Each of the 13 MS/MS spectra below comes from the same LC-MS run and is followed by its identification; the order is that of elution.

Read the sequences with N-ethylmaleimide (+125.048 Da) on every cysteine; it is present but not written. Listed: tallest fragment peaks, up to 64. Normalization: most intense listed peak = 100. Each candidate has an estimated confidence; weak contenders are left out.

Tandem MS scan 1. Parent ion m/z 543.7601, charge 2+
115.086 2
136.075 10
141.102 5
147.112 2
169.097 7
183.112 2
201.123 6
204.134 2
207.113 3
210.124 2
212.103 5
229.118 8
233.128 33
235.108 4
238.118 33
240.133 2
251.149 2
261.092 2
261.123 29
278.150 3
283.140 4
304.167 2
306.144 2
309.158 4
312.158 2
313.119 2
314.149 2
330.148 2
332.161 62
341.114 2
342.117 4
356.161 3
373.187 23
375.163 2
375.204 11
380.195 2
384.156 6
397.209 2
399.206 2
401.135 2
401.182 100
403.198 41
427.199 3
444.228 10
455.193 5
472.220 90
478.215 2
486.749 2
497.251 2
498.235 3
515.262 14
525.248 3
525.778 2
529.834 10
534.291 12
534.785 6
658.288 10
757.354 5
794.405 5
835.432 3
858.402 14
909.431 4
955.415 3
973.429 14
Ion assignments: imm. Y = 136.075; y1 = 147.112; a2 = 201.123; b2 = 229.118; b3-H2O = 312.158; y3 = 397.209; y8-H2O^2 = 478.215; y5 = 658.288; y6 = 757.354; y7-CH4SO = 794.405; y7 = 858.402; y8-CH4SO = 909.431; y8-H2O = 955.415; y8 = 973.429
Ranking: {"IDTVNM(ox)YSK": "good"}
Precursor error: -0.6 ppm
Measured neutral mass: 1085.506 Da

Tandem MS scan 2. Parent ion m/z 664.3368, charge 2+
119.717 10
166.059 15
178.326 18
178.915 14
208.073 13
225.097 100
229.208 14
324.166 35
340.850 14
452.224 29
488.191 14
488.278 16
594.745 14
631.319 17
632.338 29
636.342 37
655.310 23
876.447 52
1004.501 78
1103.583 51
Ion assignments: b2 = 225.097; b3 = 324.166; b5 = 452.224; p-CH4SO^2 = 632.338; y8 = 876.447; y10 = 1004.501; y11 = 1103.583
Ranking: {"SHVGAPTVGM(ox)EVK": "good"}
Precursor error: -0.9 ppm
Measured neutral mass: 1326.659 Da

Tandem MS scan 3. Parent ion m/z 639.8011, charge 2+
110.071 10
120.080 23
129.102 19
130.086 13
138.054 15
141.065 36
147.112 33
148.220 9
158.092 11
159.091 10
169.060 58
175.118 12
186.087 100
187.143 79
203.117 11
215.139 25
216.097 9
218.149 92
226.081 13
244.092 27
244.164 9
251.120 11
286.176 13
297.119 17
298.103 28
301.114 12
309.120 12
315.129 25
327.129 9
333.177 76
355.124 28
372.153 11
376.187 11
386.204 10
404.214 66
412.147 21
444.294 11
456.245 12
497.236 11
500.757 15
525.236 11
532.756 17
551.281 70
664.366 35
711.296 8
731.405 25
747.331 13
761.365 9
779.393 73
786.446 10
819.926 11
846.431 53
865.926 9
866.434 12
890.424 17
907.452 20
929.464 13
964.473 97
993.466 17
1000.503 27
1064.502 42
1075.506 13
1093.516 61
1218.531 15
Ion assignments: imm. F = 120.080; y1-H2O = 129.102; y1-NH3 = 130.086; y1 = 147.112; a2 = 158.092; b2-NH3 = 169.060; b2 = 186.087; y2 = 218.149; b3-H2O = 297.119; b3-NH3 = 298.103; NEG internal = 301.114; b3 = 315.129; b4-NH3 = 355.124; b4 = 372.153; DLF internal = 376.187; y4-NH3 = 386.204; b7-H2O = 711.296; y8-NH3 = 890.424; y8 = 907.452; y9 = 964.473; y10-H2O = 1075.506; y10 = 1093.516
Ranking: {"ANEGEDLFANAK": "good"}
Precursor error: -0.9 ppm
Measured neutral mass: 1277.588 Da

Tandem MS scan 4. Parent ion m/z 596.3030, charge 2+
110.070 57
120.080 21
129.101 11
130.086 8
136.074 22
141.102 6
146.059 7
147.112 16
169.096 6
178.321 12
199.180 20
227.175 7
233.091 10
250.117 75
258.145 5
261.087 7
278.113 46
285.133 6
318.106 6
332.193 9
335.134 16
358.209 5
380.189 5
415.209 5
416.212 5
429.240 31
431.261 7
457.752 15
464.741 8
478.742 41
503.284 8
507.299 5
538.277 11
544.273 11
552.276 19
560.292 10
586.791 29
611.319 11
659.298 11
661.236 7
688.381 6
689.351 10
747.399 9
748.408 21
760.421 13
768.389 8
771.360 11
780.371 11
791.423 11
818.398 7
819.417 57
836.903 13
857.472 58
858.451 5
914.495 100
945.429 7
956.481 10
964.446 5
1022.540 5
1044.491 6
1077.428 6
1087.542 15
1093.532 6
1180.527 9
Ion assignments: y1-H2O = 129.101; y1-NH3 = 130.086; imm. Y = 136.074; y1 = 147.112; a2 = 250.117; GSL internal = 258.145; b2-NH3 = 261.087; b2 = 278.113; b3-NH3 = 318.106; b3 = 335.134; y9^2 = 429.240; y10^2 = 457.752; y5 = 503.284; y8 = 760.421; y9 = 857.472; y10 = 914.495
Ranking: {"NYGPGSLGEAVK": "good"}
Precursor error: -1.4 ppm
Measured neutral mass: 1190.591 Da

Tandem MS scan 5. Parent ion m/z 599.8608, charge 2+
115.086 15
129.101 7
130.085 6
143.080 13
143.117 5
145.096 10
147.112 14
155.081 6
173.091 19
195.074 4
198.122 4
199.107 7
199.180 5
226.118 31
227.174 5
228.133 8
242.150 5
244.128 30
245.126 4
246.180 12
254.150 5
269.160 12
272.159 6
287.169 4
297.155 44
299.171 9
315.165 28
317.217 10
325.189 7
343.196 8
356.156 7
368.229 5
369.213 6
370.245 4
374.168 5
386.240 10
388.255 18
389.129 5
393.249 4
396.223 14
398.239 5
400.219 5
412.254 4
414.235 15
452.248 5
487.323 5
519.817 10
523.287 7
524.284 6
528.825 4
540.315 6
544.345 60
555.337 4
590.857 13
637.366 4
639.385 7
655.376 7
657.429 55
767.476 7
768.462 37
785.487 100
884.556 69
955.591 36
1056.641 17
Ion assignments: a2 = 115.086; y1-H2O = 129.101; y1-NH3 = 130.085; b2 = 143.080; AT-CO internal = 145.096; y1 = 147.112; AT-H2O internal = 155.081; AT internal = 173.091; b3-H2O = 226.118; VQ internal = 228.133; QL internal = 242.150; b3 = 244.128; y2 = 246.180; TAV-H2O internal = 254.150; TAV internal = 272.159; a4 = 287.169; b4-H2O = 297.155; AVQ internal = 299.171; b4 = 315.165; y3 = 317.217; ATAV internal = 343.196; y4-H2O = 370.245; a5 = 386.240; y4 = 388.255; y8^2 = 393.249; b5-H2O = 396.223; VQLG internal = 398.239; TAVQ internal = 400.219; AVQL internal = 412.254; b5 = 414.235; y5 = 487.323; y11-H2O^2 = 519.817; b6-H2O = 524.284; y11^2 = 528.825; y6 = 544.345; y12-H2O^2 = 555.337; p-H2O^2 = 590.857; b7-H2O = 637.366; b7 = 655.376; y7 = 657.429; y8-NH3 = 768.462; y8 = 785.487; y9 = 884.556; y10 = 955.591; y11 = 1056.641
Ranking: {"AATAVQLGVAAVK": "firm"}
Precursor error: -0.9 ppm
Measured neutral mass: 1197.707 Da

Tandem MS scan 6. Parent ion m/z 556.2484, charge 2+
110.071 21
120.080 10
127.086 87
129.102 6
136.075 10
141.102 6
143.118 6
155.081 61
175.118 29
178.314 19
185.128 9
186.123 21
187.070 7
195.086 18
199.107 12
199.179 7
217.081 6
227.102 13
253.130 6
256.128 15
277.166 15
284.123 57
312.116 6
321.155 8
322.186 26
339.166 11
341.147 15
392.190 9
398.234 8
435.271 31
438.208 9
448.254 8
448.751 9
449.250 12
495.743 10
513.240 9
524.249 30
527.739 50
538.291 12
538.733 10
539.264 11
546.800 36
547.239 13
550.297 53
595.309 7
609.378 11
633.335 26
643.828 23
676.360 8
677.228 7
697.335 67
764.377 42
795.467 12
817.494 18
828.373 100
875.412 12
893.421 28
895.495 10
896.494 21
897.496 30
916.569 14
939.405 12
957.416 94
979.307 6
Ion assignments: imm. F = 120.080; a2 = 127.086; b2 = 155.081; y1 = 175.118; PE-CO internal = 199.107; PE internal = 227.102; a3 = 256.128; b3 = 284.123; y2 = 322.186; y3 = 435.271; p-CH4SO^2 = 524.249; y8^2 = 527.739; p-H2O^2 = 547.239; y4 = 550.297; y5-CH4SO = 633.335; b6 = 677.228; y5 = 697.335; y6-CH4SO = 764.377; y6 = 828.373; y7-CH4SO = 893.421; y7-H2O = 939.405; y7 = 957.416
Ranking: {"GPEMM(ox)DLFR": "firm"}
Precursor error: -1.4 ppm
Measured neutral mass: 1110.482 Da

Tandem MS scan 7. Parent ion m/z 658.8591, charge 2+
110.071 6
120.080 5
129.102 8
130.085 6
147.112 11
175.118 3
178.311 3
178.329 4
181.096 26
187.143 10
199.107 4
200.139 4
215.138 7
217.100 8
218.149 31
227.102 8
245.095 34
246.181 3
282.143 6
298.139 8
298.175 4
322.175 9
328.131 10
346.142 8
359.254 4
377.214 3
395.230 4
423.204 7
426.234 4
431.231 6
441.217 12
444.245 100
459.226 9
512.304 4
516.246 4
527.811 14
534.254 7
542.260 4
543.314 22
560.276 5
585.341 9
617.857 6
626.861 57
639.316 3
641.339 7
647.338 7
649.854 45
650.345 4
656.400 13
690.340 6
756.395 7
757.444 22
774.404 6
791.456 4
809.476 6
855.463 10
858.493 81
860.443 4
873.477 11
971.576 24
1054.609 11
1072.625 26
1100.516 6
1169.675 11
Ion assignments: y1-H2O = 129.102; y1-NH3 = 130.085; y1 = 147.112; b2-CH4SO = 181.096; TI-CO internal = 187.143; PT internal = 199.107; y2-H2O = 200.139; TI internal = 215.138; a2 = 217.100; y2 = 218.149; PE internal = 227.102; b2 = 245.095; b3-CH4SO = 282.143; PEA internal = 298.139; b3-H2O = 328.131; b3 = 346.142; b4-CH4SO = 395.230; y4-H2O = 426.234; a4 = 431.231; b4-H2O = 441.217; y4 = 444.245; b4 = 459.226; y10-H2O^2 = 527.811; b5-H2O = 542.260; y5 = 543.314; b5 = 560.276; y11^2 = 585.341; p-CH4SO^2 = 626.861; p-H2O^2 = 649.854; p-NH3^2 = 650.345; y6 = 656.400; b7-H2O = 756.395; y7 = 757.444; b7 = 774.404; b8-CH4SO = 809.476; b8-H2O = 855.463; y8 = 858.493; b8 = 873.477; y9 = 971.576; y10-H2O = 1054.609; y10 = 1072.625; y11 = 1169.675
Ranking: {"M(ox)PTITTLVPEAK": "firm"}
Precursor error: -1.6 ppm
Measured neutral mass: 1315.704 Da

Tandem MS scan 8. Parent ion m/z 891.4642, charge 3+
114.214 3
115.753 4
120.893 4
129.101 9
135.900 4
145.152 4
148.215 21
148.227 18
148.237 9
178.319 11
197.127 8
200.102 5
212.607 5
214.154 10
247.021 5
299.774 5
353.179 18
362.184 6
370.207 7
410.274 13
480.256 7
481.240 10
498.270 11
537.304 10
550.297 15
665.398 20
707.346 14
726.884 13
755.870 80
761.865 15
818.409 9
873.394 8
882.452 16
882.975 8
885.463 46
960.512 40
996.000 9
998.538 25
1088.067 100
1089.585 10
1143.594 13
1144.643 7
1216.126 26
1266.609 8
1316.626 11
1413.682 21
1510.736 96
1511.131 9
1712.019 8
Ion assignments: AQ internal = 200.102; a2 = 214.154; b4-NH3 = 353.179; b4 = 370.207; PLAK internal = 410.274; b5-H2O = 480.256; b5-NH3 = 481.240; b5 = 498.270; PSAPLA internal = 537.304; y13^2 = 707.346; y14^2 = 755.870; p-H2O^3 = 885.463; y18^2 = 960.512; y21^2 = 1088.067; y22-NH3^2 = 1143.594; b12-H2O = 1144.643; y24^2 = 1216.126; y12 = 1316.626; y13 = 1413.682; y14 = 1510.736
Ranking: {"QLGAQPSAPLAKPPPSSNGICTGSLR": "good"}
Precursor error: -1.7 ppm
Measured neutral mass: 2671.371 Da

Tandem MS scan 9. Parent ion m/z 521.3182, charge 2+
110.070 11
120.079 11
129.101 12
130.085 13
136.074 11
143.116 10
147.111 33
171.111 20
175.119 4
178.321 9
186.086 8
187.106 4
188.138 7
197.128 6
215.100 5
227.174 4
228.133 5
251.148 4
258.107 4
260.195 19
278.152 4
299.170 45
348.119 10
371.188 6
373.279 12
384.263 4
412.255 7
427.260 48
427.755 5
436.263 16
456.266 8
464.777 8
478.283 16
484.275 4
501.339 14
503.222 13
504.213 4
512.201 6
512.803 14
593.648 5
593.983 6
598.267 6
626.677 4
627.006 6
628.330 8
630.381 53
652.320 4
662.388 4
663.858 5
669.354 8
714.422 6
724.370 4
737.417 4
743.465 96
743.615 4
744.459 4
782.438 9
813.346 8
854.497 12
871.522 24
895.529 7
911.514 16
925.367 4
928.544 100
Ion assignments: y1-H2O = 129.101; y1-NH3 = 130.085; a2 = 143.116; y1 = 147.111; b2 = 171.111; GQ internal = 186.086; IL internal = 227.174; EQ internal = 258.107; y2 = 260.195; b3 = 299.170; y3 = 373.279; b4 = 412.255; y7-H2O^2 = 427.260; y7-NH3^2 = 427.755; y7^2 = 436.263; y8-NH3^2 = 456.266; y8^2 = 464.777; LEQI internal = 484.275; y4 = 501.339; p-NH3^2 = 512.803; y5 = 630.381; b6-NH3 = 652.320; b6 = 669.354; y6 = 743.465; b7 = 782.438; y7-NH3 = 854.497; y7 = 871.522; b8 = 895.529; y8-NH3 = 911.514; y8 = 928.544
Ranking: {"LGQLEQILK": "firm"}
Precursor error: -1.1 ppm
Measured neutral mass: 1040.622 Da

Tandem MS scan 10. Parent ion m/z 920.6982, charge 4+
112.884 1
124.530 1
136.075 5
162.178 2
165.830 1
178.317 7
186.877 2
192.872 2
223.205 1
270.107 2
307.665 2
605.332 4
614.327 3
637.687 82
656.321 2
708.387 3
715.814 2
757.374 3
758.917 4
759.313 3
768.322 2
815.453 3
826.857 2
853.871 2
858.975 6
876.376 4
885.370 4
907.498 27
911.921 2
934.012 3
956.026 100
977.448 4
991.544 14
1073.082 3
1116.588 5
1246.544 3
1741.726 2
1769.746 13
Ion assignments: imm. Y = 136.075; PGD internal = 270.107; y6^2 = 307.665; y18^3 = 605.332; y6 = 614.327; y19^3 = 637.687; b6 = 656.321; y14^2 = 708.387; b14-H2O^2 = 715.814; b7 = 757.374; y15^2 = 758.917; b15-H2O^2 = 759.313; b15^2 = 768.322; y16^2 = 815.453; y17^2 = 858.975; b17-H2O^2 = 876.376; b17^2 = 885.370; y9 = 907.498; y19^2 = 956.026; b9 = 977.448; y20^2 = 991.544; y21^2 = 1073.082; y22^2 = 1116.588; b12 = 1246.544; b17 = 1769.746
Ranking: {"NGSFLHTYGPGDSDSYAPPSLTPSRPAPPVPPSASR": "good"}
Precursor error: -1.8 ppm
Measured neutral mass: 3678.764 Da

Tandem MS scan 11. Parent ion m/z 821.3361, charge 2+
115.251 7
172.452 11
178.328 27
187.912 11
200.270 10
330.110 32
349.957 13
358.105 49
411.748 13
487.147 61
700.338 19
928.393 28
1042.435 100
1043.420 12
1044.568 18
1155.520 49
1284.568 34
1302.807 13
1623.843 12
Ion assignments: a2 = 330.110; b2 = 358.105; b3 = 487.147; y6 = 700.338; y7 = 928.393; y8 = 1042.435; y9 = 1155.520; y10 = 1284.568
Ranking: {"CEEINCSGSFFR": "good"}
Precursor error: -1.4 ppm
Measured neutral mass: 1640.658 Da

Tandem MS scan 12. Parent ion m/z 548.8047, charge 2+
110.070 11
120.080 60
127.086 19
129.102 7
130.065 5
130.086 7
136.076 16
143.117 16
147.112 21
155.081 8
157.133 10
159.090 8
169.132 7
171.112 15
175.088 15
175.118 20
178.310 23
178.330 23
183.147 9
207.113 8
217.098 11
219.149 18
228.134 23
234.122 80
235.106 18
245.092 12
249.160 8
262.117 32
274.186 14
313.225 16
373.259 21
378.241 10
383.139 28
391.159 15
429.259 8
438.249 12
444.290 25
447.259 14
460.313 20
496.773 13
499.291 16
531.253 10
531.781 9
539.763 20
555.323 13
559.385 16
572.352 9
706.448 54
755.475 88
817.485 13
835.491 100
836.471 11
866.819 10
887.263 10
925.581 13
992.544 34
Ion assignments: imm. F = 120.080; y1-H2O = 129.102; y1-NH3 = 130.086; y1 = 147.112; a2 = 234.122; b2-NH3 = 245.092; b2 = 262.117; b3 = 391.159; FVSL internal = 447.259; y4 = 460.313; y5 = 559.385; y6 = 706.448; y7-H2O = 817.485; y7 = 835.491
Ranking: {"NFEFVSLIK": "firm"}
Precursor error: -1.5 ppm
Measured neutral mass: 1095.595 Da

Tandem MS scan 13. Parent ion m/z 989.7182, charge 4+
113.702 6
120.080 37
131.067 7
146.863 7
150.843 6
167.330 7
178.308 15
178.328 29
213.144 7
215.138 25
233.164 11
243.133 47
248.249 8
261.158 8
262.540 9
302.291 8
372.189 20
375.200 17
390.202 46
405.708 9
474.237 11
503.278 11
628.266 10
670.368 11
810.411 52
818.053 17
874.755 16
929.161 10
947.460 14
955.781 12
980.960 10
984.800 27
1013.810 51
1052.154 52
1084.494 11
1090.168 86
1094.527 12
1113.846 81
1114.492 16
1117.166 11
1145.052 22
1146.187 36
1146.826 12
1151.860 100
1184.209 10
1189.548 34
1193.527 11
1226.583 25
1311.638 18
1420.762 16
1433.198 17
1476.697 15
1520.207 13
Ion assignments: imm. F = 120.080; a2 = 215.138; LF-CO internal = 233.164; b2 = 243.133; LF internal = 261.158; b3-H2O = 372.189; FIN internal = 375.200; b3 = 390.202; y8^2 = 405.708; y9^2 = 474.237; y8 = 810.411; y21^3 = 818.053; y23^3 = 874.755; y9 = 947.460; y25^3 = 955.781; y26^3 = 984.800; y27^3 = 1013.810; y28^3 = 1052.154; y29^3 = 1090.168; y10 = 1094.527; y30^3 = 1113.846; y20^2 = 1145.052; y31^3 = 1151.860; y32^3 = 1189.548; y21^2 = 1226.583; y23^2 = 1311.638; y26^2 = 1476.697; y27^2 = 1520.207
Ranking: {"ELFINANDSSNEGIYSTERPYFSVQFHPESAPGPR": "good"}
Precursor error: -0.3 ppm
Measured neutral mass: 3954.844 Da

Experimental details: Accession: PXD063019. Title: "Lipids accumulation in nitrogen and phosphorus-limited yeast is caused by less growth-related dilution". Species in the dataset: Yarrowia lipolytica and Rhodotorula toruloides. Experimental condition: strain: IFO0880; material: cells; method: label-free data-dependent acquisition, Orbitrap Fusion Lumos. The digestion used trypsin. Ions fragmented via HCD.